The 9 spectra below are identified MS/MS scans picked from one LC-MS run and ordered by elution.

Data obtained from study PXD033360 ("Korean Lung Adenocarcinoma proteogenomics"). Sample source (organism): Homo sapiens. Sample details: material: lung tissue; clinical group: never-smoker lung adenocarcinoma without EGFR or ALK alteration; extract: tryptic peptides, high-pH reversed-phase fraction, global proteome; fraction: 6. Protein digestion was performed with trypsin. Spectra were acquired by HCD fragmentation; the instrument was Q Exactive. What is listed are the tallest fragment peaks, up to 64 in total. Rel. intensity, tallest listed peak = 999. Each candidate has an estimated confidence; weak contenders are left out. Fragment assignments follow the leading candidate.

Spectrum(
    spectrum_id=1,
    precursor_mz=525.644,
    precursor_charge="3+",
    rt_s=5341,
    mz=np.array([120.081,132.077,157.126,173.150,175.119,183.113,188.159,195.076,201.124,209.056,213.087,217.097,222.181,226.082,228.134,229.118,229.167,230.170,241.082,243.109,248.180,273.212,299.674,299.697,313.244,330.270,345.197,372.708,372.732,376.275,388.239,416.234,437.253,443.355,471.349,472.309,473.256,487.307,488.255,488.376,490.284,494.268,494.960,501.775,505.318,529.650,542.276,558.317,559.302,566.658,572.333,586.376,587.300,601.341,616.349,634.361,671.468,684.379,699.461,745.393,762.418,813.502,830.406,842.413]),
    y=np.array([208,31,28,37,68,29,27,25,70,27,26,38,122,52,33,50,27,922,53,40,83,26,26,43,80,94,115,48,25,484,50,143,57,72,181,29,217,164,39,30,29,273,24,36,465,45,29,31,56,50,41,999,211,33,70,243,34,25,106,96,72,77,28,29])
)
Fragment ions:
| m/z | ion |
|---|---|
| 376.275 | y(1) |
| 505.318 | y(2) |
| 634.361 | y(3) |
| 762.418 | y(4) |
| 471.349 | b(2) |
| 586.376 | b(3) |
| 699.461 | b(4) |
| 813.502 | b(5) |
| 487.307 | y(2)-H2O |
| 616.349 | y(3)-H2O |
| 745.393 | y(4)-NH3 |
| 372.708 | y(4)-H2O++ |
| 330.270 | a(1) |
| 443.355 | a(2) |
| 671.468 | a(4) |
| 201.124 | internal LD-CO |
| 228.134 | internal LN |
| 229.118 | internal LD |
| 243.109 | internal NQ |
| 230.170 | intact tag |
Interpretation: K(tmt)LDLNQEEK(tmt) - very likely

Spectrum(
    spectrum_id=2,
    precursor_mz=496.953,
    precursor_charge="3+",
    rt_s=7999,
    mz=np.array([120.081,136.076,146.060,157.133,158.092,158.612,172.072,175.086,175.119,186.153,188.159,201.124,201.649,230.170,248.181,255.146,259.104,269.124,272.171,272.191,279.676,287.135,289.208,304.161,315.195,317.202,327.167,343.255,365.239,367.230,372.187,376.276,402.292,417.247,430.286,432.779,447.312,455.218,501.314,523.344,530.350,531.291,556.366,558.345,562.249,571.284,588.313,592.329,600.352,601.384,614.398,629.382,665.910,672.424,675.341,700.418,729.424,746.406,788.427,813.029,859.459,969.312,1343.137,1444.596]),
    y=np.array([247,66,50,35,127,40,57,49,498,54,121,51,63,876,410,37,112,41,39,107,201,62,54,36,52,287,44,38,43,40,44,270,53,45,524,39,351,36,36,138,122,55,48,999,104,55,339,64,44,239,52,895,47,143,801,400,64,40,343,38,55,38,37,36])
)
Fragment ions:
| m/z | ion |
|---|---|
| 175.119 | y(1) |
| 304.161 | y(2) |
| 417.247 | y(3) |
| 531.291 | y(4) |
| 588.313 | y(5) |
| 675.341 | y(6) |
| 788.427 | y(7) |
| 859.459 | y(8) |
| 317.202 | b(1) |
| 430.286 | b(2) |
| 558.345 | b(3) |
| 629.382 | b(4) |
| 700.418 | b(5) |
| 158.092 | y(1)-NH3 |
| 287.135 | y(2)-NH3 |
| 571.284 | y(5)-NH3 |
| 289.208 | a(1) |
| 402.292 | a(2) |
| 530.350 | a(3) |
| 601.384 | a(4) |
| 672.424 | a(5) |
| 172.072 | internal GN |
| 201.124 | internal LS |
| 259.104 | internal SGN |
| 372.187 | internal LSGN |
| 230.170 | intact tag |
Interpretation: (tmt)-SLQAALSGNLER via the M+1 peak - near certain

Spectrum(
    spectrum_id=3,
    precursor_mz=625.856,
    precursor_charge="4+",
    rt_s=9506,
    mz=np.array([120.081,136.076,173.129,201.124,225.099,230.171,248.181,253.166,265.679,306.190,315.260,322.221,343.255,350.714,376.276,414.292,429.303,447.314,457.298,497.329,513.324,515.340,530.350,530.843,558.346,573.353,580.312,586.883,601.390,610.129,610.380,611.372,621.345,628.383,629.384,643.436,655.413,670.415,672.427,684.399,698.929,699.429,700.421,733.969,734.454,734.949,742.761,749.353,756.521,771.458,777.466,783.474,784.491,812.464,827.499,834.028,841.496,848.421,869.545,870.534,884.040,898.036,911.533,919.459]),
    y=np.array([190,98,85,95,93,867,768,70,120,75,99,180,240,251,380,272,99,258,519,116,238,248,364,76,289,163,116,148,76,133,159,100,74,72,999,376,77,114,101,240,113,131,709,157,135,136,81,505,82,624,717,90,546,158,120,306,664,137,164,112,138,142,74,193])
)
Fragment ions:
| m/z | ion |
|---|---|
| 376.276 | y(1) |
| 253.166 | y(2)++ |
| 586.883 | y(8)++ |
| 655.413 | y(9)++ |
| 698.929 | y(10)++ |
| 734.454 | y(11)++ |
| 749.353 | b(5) |
| 848.421 | b(6) |
| 919.459 | b(7) |
| 230.171 | intact tag |
| 699.429 | y(10)++ M+1 |
Interpretation: (tmt)-ETSSDVALASHILTALREK(tmt) via the M+1 peak - very likely

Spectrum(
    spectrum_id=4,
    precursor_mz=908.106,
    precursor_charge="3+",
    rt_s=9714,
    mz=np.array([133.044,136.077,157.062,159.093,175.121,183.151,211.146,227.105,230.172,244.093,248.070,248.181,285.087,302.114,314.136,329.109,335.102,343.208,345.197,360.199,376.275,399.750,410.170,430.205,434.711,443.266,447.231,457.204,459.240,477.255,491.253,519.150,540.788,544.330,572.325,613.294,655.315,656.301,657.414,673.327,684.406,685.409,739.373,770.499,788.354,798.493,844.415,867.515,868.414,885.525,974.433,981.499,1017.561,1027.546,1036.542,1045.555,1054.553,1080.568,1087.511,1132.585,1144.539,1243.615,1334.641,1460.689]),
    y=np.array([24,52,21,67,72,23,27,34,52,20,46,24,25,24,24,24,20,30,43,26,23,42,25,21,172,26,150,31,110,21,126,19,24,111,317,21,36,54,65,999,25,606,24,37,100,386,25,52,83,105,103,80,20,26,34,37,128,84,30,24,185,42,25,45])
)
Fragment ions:
| m/z | ion |
|---|---|
| 175.121 | y(1) |
| 360.199 | y(3) |
| 447.231 | y(4) |
| 673.327 | y(6) |
| 788.354 | y(7) |
| 974.433 | y(8) |
| 1087.511 | y(9) |
| 1144.539 | y(10) |
| 1243.615 | y(11) |
| 345.197 | b(1) |
| 459.240 | b(2) |
| 572.325 | b(3) |
| 685.409 | b(4) |
| 798.493 | b(5) |
| 885.525 | b(6) |
| 1045.555 | b(7) |
| 1132.585 | b(8) |
| 1334.641 | b(10) |
| 430.205 | y(4)-NH3 |
| 655.315 | y(6)-H2O |
| 656.301 | y(6)-NH3 |
| 867.515 | b(6)-H2O |
| 1027.546 | b(7)-H2O |
| 1460.689 | b(12)-H2O |
| 544.330 | a(3) |
| 657.414 | a(4) |
| 770.499 | a(5) |
| 1017.561 | a(7) |
| 227.105 | internal PE |
| 248.070 | internal SC(cam) |
| 302.114 | internal WD |
| 314.136 | internal PES |
| 335.102 | internal SC(cam)S |
| 133.044 | C(cam) immonium |
| 159.093 | W immonium |
| 230.172 | intact tag |
Interpretation: (tmt)-DNLLISC(cam)SSDGSVGLWDPESGQR via the M+1 peak - near certain

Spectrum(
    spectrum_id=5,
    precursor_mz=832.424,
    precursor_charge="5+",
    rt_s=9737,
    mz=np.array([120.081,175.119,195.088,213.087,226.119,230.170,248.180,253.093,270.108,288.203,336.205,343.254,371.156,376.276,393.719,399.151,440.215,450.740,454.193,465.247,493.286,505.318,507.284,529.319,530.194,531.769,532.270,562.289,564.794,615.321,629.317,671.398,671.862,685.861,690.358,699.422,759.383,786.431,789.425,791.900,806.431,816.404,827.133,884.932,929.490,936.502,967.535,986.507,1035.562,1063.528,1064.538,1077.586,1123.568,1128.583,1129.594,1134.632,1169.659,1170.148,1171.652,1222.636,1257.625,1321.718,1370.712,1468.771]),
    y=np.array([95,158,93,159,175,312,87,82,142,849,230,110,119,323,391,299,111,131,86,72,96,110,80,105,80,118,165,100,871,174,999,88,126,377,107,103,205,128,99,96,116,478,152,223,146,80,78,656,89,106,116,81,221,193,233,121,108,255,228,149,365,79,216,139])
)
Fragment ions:
| m/z | ion |
|---|---|
| 175.119 | y(1) |
| 288.203 | y(2) |
| 759.383 | y(6) |
| 816.404 | y(7) |
| 929.490 | y(8) |
| 465.247 | y(8)++ |
| 986.507 | y(9) |
| 1123.568 | y(10) |
| 562.289 | y(10)++ |
| 1222.636 | y(11) |
| 1468.771 | y(13) |
| 671.398 | b(4) |
| 336.205 | b(4)++ |
| 786.431 | b(5) |
| 393.719 | b(5)++ |
| 450.740 | b(6)++ |
| 507.284 | b(7)++ |
| 1128.583 | b(8) |
| 564.794 | b(8)++ |
| 1257.625 | b(9) |
| 629.317 | b(9)++ |
| 1370.712 | b(10) |
| 685.861 | b(10)++ |
| 791.900 | b(12)++ |
| 884.932 | b(14)++ |
| 195.088 | internal HG |
| 213.087 | internal PD |
| 226.119 | internal PQ |
| 253.093 | internal DH |
| 270.108 | internal PDG |
| 399.151 | internal PDGE |
| 440.215 | internal PQVD |
| 530.194 | internal PDGEM |
| 690.358 | internal PQVDHL |
| 120.081 | F immonium |
| 230.170 | intact tag |
| 1129.594 | b(8) M+1 |
Interpretation: (tmt)-RGIDDNLDEIPDGEMPQVDHLVFVVHGIGPVC(cam)DLR via the M+2 peak - very likely

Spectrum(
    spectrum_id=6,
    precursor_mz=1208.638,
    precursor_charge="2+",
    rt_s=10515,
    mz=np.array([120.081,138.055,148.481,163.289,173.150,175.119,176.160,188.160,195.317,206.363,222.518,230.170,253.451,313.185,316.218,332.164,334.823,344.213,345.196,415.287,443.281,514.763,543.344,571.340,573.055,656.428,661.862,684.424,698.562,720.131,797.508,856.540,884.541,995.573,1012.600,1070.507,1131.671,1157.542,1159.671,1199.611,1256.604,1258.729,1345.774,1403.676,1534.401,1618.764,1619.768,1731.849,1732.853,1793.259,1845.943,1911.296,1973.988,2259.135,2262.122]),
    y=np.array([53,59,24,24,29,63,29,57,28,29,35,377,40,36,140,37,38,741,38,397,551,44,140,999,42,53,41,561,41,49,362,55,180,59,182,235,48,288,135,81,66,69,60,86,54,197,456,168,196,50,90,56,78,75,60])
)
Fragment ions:
| m/z | ion |
|---|---|
| 175.119 | y(1) |
| 1070.507 | y(9) |
| 1157.542 | y(10) |
| 1256.604 | y(11) |
| 1403.676 | y(12) |
| 1618.764 | y(14) |
| 1731.849 | y(15) |
| 344.213 | b(1) |
| 443.281 | b(2) |
| 571.340 | b(3) |
| 684.424 | b(4) |
| 797.508 | b(5) |
| 884.541 | b(6) |
| 1012.600 | b(7) |
| 1159.671 | b(8) |
| 1258.729 | b(9) |
| 1345.774 | b(10) |
| 995.573 | b(7)-NH3 |
| 316.218 | a(1) |
| 415.287 | a(2) |
| 543.344 | a(3) |
| 656.428 | a(4) |
| 856.540 | a(6) |
| 1131.671 | a(8) |
| 120.081 | F immonium |
| 230.170 | intact tag |
| 1619.768 | y(14) M+1 |
| 1732.853 | y(15) M+1 |
Interpretation: (tmt)-NVQLLSQFVSPFTGC(cam)IYGR via the M+1 peak - near certain

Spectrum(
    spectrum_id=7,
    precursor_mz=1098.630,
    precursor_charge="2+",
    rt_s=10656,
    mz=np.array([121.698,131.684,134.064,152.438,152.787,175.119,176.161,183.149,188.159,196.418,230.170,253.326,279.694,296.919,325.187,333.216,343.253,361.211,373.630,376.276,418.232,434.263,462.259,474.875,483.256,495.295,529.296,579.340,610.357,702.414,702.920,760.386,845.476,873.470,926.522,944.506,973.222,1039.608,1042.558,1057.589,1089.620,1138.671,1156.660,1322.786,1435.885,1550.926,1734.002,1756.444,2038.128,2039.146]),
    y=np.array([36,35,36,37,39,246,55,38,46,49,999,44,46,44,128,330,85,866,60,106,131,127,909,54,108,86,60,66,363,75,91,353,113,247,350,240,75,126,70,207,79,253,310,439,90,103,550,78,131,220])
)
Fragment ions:
| m/z | ion |
|---|---|
| 175.119 | y(1) |
| 926.522 | y(8) |
| 1039.608 | y(9) |
| 1138.671 | y(10) |
| 1322.786 | y(12) |
| 1435.885 | y(13) |
| 1734.002 | y(16) |
| 361.211 | b(1) |
| 462.259 | b(2) |
| 760.386 | b(5) |
| 873.470 | b(6) |
| 944.506 | b(7) |
| 1057.589 | b(8) |
| 1156.660 | b(9) |
| 333.216 | a(1) |
| 434.263 | a(2) |
| 845.476 | a(6) |
| 1089.620 | p-NH3++ |
| 325.187 | internal PNL |
| 483.256 | internal PSNIA |
| 230.170 | intact tag |
Interpretation: (tmt)-MTPSNIAIVLGPNLLWAR via the M+1 peak - near certain

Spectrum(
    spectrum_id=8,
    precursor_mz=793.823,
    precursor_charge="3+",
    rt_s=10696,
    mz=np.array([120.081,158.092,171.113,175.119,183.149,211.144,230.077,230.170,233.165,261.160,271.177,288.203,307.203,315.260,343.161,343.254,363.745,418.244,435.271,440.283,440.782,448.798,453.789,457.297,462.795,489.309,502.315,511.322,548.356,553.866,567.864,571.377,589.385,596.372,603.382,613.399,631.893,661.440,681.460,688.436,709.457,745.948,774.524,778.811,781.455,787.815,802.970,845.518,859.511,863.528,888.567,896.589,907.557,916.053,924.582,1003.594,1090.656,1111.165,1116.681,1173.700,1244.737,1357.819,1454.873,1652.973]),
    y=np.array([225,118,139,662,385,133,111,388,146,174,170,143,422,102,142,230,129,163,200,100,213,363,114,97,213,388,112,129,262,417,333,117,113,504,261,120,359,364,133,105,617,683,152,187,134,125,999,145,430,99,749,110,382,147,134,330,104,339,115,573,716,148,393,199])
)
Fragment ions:
| m/z | ion |
|---|---|
| 175.119 | y(1) |
| 288.203 | y(2) |
| 435.271 | y(3) |
| 548.356 | y(4) |
| 661.440 | y(5) |
| 774.524 | y(6) |
| 888.567 | y(7) |
| 1003.594 | y(8) |
| 1116.681 | y(9) |
| 1173.700 | y(10) |
| 1244.737 | y(11) |
| 1357.819 | y(12) |
| 1454.873 | y(13) |
| 1652.973 | y(15) |
| 343.254 | b(1) |
| 457.297 | b(2) |
| 613.399 | b(3) |
| 307.203 | b(3)++ |
| 363.745 | b(4)++ |
| 924.582 | b(6) |
| 462.795 | b(6)++ |
| 511.322 | b(7)++ |
| 567.864 | b(8)++ |
| 603.382 | b(9)++ |
| 631.893 | b(10)++ |
| 688.436 | b(11)++ |
| 745.948 | b(12)++ |
| 802.970 | b(13)++ |
| 859.511 | b(14)++ |
| 916.053 | b(15)++ |
| 158.092 | y(1)-NH3 |
| 271.177 | y(2)-NH3 |
| 418.244 | y(3)-NH3 |
| 596.372 | b(3)-NH3 |
| 709.457 | b(4)-NH3 |
| 907.557 | b(6)-NH3 |
| 453.789 | b(6)-H2O++ |
| 502.315 | b(7)-H2O++ |
| 315.260 | a(1) |
| 896.589 | a(6) |
| 787.815 | p-NH3+++ |
| 171.113 | internal GL |
| 183.149 | internal LP-CO |
| 211.144 | internal LP |
| 230.077 | internal DN |
| 233.165 | internal LF-CO |
| 261.160 | internal LF |
| 343.161 | internal LDN |
| 120.081 | F immonium |
| 230.170 | intact tag |
Interpretation: (tmt)-INRLPTPIAGLDNIILFLR via the M+1 peak - near certain

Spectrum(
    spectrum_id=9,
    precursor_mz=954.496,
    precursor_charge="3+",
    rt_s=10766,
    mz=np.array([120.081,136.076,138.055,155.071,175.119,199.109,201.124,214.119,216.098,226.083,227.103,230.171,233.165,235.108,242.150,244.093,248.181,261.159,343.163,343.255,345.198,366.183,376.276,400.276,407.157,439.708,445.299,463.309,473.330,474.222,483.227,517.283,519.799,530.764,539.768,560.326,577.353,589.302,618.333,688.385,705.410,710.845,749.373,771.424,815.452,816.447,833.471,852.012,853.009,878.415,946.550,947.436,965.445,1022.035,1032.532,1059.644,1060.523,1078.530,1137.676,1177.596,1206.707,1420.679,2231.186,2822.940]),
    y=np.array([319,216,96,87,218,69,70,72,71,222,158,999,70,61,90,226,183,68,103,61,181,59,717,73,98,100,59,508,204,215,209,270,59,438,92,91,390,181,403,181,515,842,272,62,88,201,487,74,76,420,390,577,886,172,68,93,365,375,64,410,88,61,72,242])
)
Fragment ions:
| m/z | ion |
|---|---|
| 376.276 | y(1) |
| 463.309 | y(2) |
| 577.353 | y(3) |
| 705.410 | y(4) |
| 833.471 | y(5) |
| 946.550 | y(6) |
| 1059.644 | y(7) |
| 1206.707 | y(8) |
| 345.198 | b(1) |
| 517.283 | b(3) |
| 618.333 | b(4) |
| 749.373 | b(5) |
| 878.415 | b(6) |
| 965.445 | b(7) |
| 1078.530 | b(8) |
| 1177.596 | b(9) |
| 1420.679 | b(11) |
| 445.299 | y(2)-H2O |
| 560.326 | y(3)-NH3 |
| 688.385 | y(4)-NH3 |
| 815.452 | y(5)-H2O |
| 816.447 | y(5)-NH3 |
| 947.436 | b(7)-H2O |
| 1060.523 | b(8)-H2O |
| 201.124 | internal SI |
| 214.119 | internal VN |
| 216.098 | internal NE-CO |
| 226.083 | internal NE-H2O |
| 233.165 | internal FL-CO |
| 235.108 | internal YA |
| 242.150 | internal LQ |
| 244.093 | internal NE |
| 261.159 | internal FL |
| 343.163 | internal VNE |
| 407.157 | internal NEY |
| 120.081 | F immonium |
| 136.076 | Y immonium |
| 230.171 | intact tag |
Interpretation: (tmt)-DATTMESIVNEYAFLLQQNSK(tmt) via the M+1 peak - near certain